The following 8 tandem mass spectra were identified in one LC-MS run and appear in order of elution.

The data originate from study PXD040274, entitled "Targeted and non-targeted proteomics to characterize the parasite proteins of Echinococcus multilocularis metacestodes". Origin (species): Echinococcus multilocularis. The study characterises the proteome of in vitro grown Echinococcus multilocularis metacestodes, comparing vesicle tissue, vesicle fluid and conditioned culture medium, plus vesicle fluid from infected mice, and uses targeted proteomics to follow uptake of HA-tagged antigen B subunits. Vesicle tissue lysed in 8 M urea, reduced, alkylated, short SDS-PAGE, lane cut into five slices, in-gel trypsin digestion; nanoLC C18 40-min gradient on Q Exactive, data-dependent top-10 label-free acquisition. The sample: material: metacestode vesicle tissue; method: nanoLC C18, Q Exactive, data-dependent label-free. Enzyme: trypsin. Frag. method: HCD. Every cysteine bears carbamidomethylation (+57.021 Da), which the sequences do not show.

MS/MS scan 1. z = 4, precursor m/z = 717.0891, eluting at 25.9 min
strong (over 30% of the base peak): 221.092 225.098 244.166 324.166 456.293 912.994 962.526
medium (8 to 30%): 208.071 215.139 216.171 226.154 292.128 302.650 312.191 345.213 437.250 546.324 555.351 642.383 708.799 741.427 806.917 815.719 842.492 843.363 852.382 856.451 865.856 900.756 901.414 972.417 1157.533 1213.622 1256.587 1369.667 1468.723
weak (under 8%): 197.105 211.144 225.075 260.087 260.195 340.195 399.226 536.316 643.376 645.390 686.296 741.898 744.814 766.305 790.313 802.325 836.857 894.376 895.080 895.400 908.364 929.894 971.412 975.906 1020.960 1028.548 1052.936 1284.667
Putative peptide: YGAQCSRPGCAFSHAGQDATVSPLTPK picked at isotope +2 (0.90)
Mods: only the fixed ones; Formula: C121H187N37O40S2; Backbone bonds with an ion: 12 of 26; Measured neutral mass: 2864.327 Da (M+2 peak); Order taken from the database: Q4-H14, G16-Q17, T20-V21, P23-L24, P26-K27
Assigned peaks: 244.166 = y2; 221.092 = b2; 642.383 = y6; 555.351 = y5; 226.154 = y2-H2O; 345.213 = y3; 292.128 = b3; 900.756 = y26^3; 312.191 = internal-PLT; 842.492 = y8; 1213.622 = y12; 1052.936 = b20-H2O^2; 399.226 = internal-SPLT; 1028.548 = y10; 1284.667 = y13; 975.906 = b18^2

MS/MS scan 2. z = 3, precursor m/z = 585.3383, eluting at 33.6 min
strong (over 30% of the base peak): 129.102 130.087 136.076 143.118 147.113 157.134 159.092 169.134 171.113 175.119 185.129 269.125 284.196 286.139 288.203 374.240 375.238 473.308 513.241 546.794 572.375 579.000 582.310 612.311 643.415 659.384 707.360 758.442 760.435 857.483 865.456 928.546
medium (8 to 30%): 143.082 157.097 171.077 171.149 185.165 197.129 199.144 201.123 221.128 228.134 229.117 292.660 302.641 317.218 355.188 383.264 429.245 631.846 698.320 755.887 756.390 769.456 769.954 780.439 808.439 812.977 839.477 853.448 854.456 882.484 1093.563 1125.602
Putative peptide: QSGTRVPVGLDAVVGGIK picked at isotope +1 (0.99)
Mods: none; Formula: C76H133N23O24; Backbone bonds with an ion: 11 of 17; Measured neutral mass: 1752.993 Da (M+1 peak); Order taken from the database: G3-V8, G16-I17
Assigned peaks: 758.442 = y8; 612.311 = b6-NH3; 374.240 = y4; 865.456 = b9-NH3; 129.102 = y1-H2O; 147.113 = y1; 579.000 = parent-H2O^3; 473.308 = y5; 582.310 = b12-H2O^2; 513.241 = b5-NH3; 546.794 = b11-H2O^2; 143.118 = internal-GL-CO; 643.415 = y7; 130.087 = y1-NH3; 928.546 = y10; 171.113 = internal-GL; 169.134 = internal-VP-CO; 572.375 = y6; 286.139 = internal-GLD; 808.439 = b8-NH3; 631.846 = b13-H2O^2; 197.129 = internal-VP; 228.134 = internal-GGI; 812.977 = y17^2; 199.144 = internal-VV; 769.954 = y16^2 isotope; 317.218 = y3; 201.123 = internal-LD-CO; 769.456 = y16^2; 171.149 = internal-VV-CO; 1093.563 = b11-NH3; 355.188 = b7-NH3^2; 882.484 = b9; 157.097 = internal-VG; 229.117 = internal-LD

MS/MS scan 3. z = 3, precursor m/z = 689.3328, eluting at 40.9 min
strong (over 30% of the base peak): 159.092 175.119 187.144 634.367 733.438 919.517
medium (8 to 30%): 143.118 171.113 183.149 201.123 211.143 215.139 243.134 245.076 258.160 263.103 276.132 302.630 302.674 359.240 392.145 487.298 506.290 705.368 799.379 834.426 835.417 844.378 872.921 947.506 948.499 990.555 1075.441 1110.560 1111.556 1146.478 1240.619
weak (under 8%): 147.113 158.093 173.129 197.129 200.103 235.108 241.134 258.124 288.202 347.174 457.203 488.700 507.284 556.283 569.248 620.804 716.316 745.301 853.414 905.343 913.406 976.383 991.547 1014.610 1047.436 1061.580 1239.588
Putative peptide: VACTHFQCAAWVFQALR picked at isotope +1 (0.99)
Mods: only the fixed ones; Formula: C93H137N27O23S2; Backbone bonds with an ion: 13 of 16; Measured neutral mass: 2064.977 Da (M+1 peak); Order taken from the database: V1-A2, C3-H5
Assigned peaks: 159.092 = imm. W; 634.367 = y5; 733.438 = y6; 175.119 = y1; 919.517 = y7; 1146.478 = b10; 143.118 = a2; 990.555 = y8; 487.298 = y4; 171.113 = b2; 844.378 = b7; 359.240 = y3; 1075.441 = b9; 276.132 = internal-FQ; 288.202 = y2; 716.316 = b6; 569.248 = b5; 158.093 = y1-NH3; 258.124 = internal-AW; 347.174 = internal-FQA; 1061.580 = y9; 200.103 = internal-QA

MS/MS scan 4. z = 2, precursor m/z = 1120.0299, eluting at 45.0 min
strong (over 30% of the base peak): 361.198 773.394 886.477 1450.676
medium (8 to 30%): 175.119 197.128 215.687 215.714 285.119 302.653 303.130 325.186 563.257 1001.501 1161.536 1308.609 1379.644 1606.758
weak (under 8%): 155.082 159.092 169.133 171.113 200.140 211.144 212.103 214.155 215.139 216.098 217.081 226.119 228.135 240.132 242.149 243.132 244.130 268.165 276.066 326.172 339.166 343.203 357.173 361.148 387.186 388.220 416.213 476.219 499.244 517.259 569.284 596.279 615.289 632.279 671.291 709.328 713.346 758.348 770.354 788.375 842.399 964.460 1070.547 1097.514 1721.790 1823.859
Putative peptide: SSQLTDGVAAFCDLPLSDWR picked at isotope +1 (0.99)
Mods: only the fixed ones; Formula: C97H148N26O33S; Backbone bonds with an ion: 15 of 19; Measured neutral mass: 2238.045 Da (M+1 peak); Order taken from the database: S1-Q3, G7-V8, P15-L16
Assigned peaks: 361.198 = y2; 773.394 = y6; 886.477 = y7; 1450.676 = y12; 1379.644 = y11; 1161.536 = y9; 175.119 = y1; 1308.609 = y10; 303.130 = b3; 285.119 = b3-H2O; 1606.758 = y14; 563.257 = y4; 1001.501 = y8; 197.128 = internal-LT-H2O; 215.139 = internal-LT; 416.213 = b4; 159.092 = imm. W; 242.149 = internal-QL; 517.259 = b5; 214.155 = internal-QL-CO; 476.219 = y3; 326.172 = internal-DLP; 217.081 = internal-TD; 228.135 = internal-GVA; 1721.790 = y15; 216.098 = internal-SQ; 788.375 = b8; 171.113 = internal-VA; 211.144 = internal-LP; 499.244 = b5-H2O; 276.066 = internal-CD; 388.220 = a4; 387.186 = internal-LTDG; 671.291 = b7-H2O

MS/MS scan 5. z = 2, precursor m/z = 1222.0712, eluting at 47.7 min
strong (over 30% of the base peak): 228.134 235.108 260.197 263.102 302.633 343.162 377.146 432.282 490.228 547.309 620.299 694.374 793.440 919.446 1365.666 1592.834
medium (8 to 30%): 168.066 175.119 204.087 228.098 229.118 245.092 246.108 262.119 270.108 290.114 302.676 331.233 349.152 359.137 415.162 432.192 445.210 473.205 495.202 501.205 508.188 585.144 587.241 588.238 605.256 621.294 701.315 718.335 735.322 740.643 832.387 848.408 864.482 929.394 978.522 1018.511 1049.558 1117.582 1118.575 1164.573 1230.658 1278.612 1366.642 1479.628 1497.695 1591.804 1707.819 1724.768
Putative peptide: DFNLDLNNMSNDANAVFDTALK picked at isotope +1 (0.99)
Mods: none; Formula: C104H160N28O38S; Backbone bonds with an ion: 18 of 21; Measured neutral mass: 2442.128 Da (M+1 peak); Order taken from the database: D1-F2, N8-M9, L21-K22
Assigned peaks: 377.146 = b3; 694.374 = y6; 235.108 = a2; 263.102 = b2; 228.134 = internal-NL; 547.309 = y5; 432.282 = y4; 919.446 = y17^2; 1365.666 = y13; 343.162 = internal-NLD; 793.440 = y7; 490.228 = b4; 260.197 = y2; 1049.558 = y10; 605.256 = b5; 864.482 = y8; 262.119 = internal-FN; 978.522 = y9; 359.137 = b3-H2O; 718.335 = b6; 588.238 = b5-NH3; 331.233 = y3; 1164.573 = y11; 1278.612 = y12; 701.315 = b6-NH3; 473.205 = b4-NH3; 229.118 = internal-LD; 1724.768 = y16; 245.092 = b2-H2O; 349.152 = a3; 929.394 = b8-NH3; 832.387 = b7; 587.241 = b5-H2O

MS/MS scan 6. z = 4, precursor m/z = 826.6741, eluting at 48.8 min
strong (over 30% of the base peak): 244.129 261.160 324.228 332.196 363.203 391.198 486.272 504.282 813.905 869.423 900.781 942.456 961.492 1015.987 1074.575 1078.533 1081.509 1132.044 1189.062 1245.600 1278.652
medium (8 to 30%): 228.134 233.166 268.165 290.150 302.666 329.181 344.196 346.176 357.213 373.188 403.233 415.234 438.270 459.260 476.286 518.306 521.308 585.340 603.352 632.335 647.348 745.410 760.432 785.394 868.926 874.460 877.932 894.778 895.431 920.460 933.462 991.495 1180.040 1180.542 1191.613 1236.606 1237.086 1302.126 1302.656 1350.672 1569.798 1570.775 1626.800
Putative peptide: TAAFLVPILNTMFEQGPGHSISACLETNKR picked at isotope +1 (0.99)
Mods: only the fixed ones; Formula: C145H232N40O44S2; Backbone bonds with an ion: 22 of 29; Measured neutral mass: 3302.667 Da (M+1 peak); Order taken from the database: T1-A3, P17-H19, T27-R30
Assigned peaks: 244.129 = b3; 1245.600 = y22^2; 1189.062 = y21^2; 1078.533 = y9; 1015.987 = y18^2; 1278.652 = y11; 486.272 = b5-H2O; 391.198 = b4; 504.282 = b5; 332.196 = internal-AFL; 324.228 = internal-PIL; 1132.044 = y20^2; 261.160 = internal-FL; 869.423 = y16-NH3^2; 900.781 = y24^3; 363.203 = a4; 1081.509 = y19^2; 813.905 = y15^2; 942.456 = y17^2; 373.188 = b4-H2O; 1237.086 = y22-NH3^2; 438.270 = internal-PILN; 920.460 = y7; 1180.542 = y21-NH3^2; 1191.613 = y10; 233.166 = internal-FL-CO; 585.340 = b6-H2O; 290.150 = internal-AAF; 785.394 = y14^2; 518.306 = y4; 1350.672 = y24^2; 647.348 = y5; 476.286 = a5; 991.495 = y8; 1626.800 = y15; 760.432 = y6; 1236.606 = y22-H2O^2; 603.352 = b6; 933.462 = y17-H2O^2; 1569.798 = y14; 228.134 = internal-LN; 1302.126 = y23^2; 329.181 = internal-LNT; 403.233 = internal-AAFL; 868.926 = y16-H2O^2; 1180.040 = y21-H2O^2; 877.932 = y16^2

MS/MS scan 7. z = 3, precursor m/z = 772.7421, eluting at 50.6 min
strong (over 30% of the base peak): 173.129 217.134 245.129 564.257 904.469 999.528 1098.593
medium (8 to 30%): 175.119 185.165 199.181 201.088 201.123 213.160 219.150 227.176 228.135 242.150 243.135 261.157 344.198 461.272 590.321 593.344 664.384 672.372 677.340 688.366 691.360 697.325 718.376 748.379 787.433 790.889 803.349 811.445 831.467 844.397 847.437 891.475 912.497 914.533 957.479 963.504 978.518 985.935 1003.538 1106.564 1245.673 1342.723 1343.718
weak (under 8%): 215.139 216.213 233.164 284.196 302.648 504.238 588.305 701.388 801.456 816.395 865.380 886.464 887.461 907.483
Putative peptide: LIEAYGALMFVQSSLTESLNK picked at isotope +2 (0.90)
Mods: none; Formula: C104H168N24O33S; Backbone bonds with an ion: 10 of 20; Measured neutral mass: 2315.204 Da (M+2 peak); Order taken from the database: E3-Y5, G6-A7, M9-V11, S14-L15, T16-E17, S18-L19, N20-K21
Assigned peaks: 199.181 = a2; 261.157 = y2; 227.176 = b2; 978.518 = y9; 691.360 = y6; 787.433 = y7-NH3; 461.272 = y4; 891.475 = y8; 718.376 = b7; 1106.564 = y10; 831.467 = b8; 590.321 = b5

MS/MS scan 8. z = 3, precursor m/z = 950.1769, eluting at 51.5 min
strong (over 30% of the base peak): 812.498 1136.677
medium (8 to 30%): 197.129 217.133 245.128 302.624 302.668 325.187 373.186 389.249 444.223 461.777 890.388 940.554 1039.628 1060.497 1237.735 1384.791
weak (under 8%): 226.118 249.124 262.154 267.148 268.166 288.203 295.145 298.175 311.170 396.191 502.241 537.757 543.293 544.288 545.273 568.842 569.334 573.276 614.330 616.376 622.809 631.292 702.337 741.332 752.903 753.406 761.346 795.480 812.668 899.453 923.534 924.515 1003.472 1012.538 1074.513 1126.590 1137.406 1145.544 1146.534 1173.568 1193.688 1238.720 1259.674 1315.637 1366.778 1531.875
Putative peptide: GLPFQATTDEIAAFFTPVQPVNITLR picked at isotope +2 (0.99)
Mods: none; Formula: C132H204N32O38; Backbone bonds with an ion: 15 of 25; Measured neutral mass: 2847.509 Da (M+2 peak); Order taken from the database: G1-P3, F4-Q5, T7-E10, P20-V21, N22-I23, L25-R26
Assigned peaks: 1136.677 = y10; 812.498 = y7; 940.554 = y8; 325.187 = internal-PVQ; 373.186 = internal-PFQ; 197.129 = internal-PV; 1237.735 = y11; 217.133 = internal-PF-CO; 461.777 = y8-H2O^2; 1039.628 = y9; 389.249 = y3; 1384.791 = y12; 245.128 = internal-PF; 1060.497 = b10; 444.223 = internal-PFQA; 923.534 = y8-NH3; 1315.637 = b13; 267.148 = internal-FF-CO; 616.376 = y5; 568.842 = y10^2; 249.124 = internal-FT; 614.330 = b6; 298.175 = internal-TPV; 226.118 = internal-QP; 295.145 = internal-FF; 545.273 = internal-PFQAT; 543.293 = b5; 1531.875 = y13; 1173.568 = b11; 396.191 = internal-FFT; 288.203 = y2; 311.170 = internal-PVN; 268.166 = b3; 1366.778 = y12-H2O; 795.480 = y7-NH3